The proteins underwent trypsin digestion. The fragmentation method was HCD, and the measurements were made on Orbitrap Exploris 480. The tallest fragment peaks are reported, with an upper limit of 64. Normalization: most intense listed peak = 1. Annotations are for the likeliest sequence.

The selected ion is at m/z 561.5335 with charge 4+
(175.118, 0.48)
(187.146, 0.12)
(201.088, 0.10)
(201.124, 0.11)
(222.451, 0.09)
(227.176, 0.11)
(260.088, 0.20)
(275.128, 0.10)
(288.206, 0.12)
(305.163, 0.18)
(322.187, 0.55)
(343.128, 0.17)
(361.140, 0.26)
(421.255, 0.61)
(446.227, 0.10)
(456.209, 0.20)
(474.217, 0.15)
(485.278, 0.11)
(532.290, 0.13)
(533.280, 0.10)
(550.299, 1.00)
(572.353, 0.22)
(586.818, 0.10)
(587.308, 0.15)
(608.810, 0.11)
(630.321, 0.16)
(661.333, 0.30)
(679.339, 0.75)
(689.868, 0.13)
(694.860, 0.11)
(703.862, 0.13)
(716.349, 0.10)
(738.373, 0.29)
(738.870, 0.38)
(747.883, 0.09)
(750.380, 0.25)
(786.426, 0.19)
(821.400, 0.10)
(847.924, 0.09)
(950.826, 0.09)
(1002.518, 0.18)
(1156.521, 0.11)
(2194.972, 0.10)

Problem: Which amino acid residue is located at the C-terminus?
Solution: R (arginine).

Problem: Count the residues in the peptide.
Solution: Residues: 20.

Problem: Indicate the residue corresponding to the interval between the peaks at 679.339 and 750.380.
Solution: The residue mass of alanine (A) is 71.037, which matches the gap of 71.041.

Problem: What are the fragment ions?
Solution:
175.118 y(1) +R
322.187 y(2) +F
421.255 y(3) +V
550.299 y(4) +E
679.339 y(5) +E
750.380 y(6) +A
1156.521 y(10)
260.088 b(3) +SGD
361.140 b(4) +T
474.217 b(5) +L
587.308 b(6) +L
630.321 b(12)++
703.862 b(13)++ +F
305.163 y(2)-NH3
532.290 y(4)-H2O
533.280 y(4)-NH3
661.333 y(5)-H2O
343.128 b(4)-H2O
456.209 b(5)-H2O
694.860 b(13)-H2O++
738.373 b(14)-H2O++
446.227 a(5)
201.088 internal-AE
227.176 internal-LL
738.870 b(14)-H2O++ iso1

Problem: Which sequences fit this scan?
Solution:
* SGDTLLLLHHGDFSAEEVFR (very high, 99%)

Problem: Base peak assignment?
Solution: Assignment for m/z 550.299: y(4), i.e. the last 4 residues (EVFR), charge 1+.

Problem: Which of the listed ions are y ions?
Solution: y1, y2, y3, y4, y5, y6 and y10.

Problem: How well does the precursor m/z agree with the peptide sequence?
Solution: Calc. m/z 561.5327, error +1.4 ppm.

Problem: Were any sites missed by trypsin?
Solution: There are none.